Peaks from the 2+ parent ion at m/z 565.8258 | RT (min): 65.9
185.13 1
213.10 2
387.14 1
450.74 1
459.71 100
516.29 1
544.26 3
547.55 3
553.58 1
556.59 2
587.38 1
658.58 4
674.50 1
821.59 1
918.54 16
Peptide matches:
* VLPYASITTR[Label:13C(6)15N(4)] | firm
Modified residues: a heavy SILAC label on R10; Elemental formula: C45[13C]6H85N9[15N]4O15; Theoretical neutral mass: 1129.6371 Da; Precursor mass error: -0.0 ppm; Cleavages seen: 3 of 9; Protein: Dihydroorotase (pyrC, P65905); Organism: Staphylococcus aureus; Measured neutral mass: 1129.637 Da
Peak identities: 658.58: y_6, 918.54: y_8, 459.71: y_8 2+, 544.26: b_5

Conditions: Sample origin: Staphylococcus aureus subsp. aureus str. Newman. Proteolysis was carried out with trypsin. The fragments were produced by CID. Expect fragment mass errors of up to 0.5 m/z.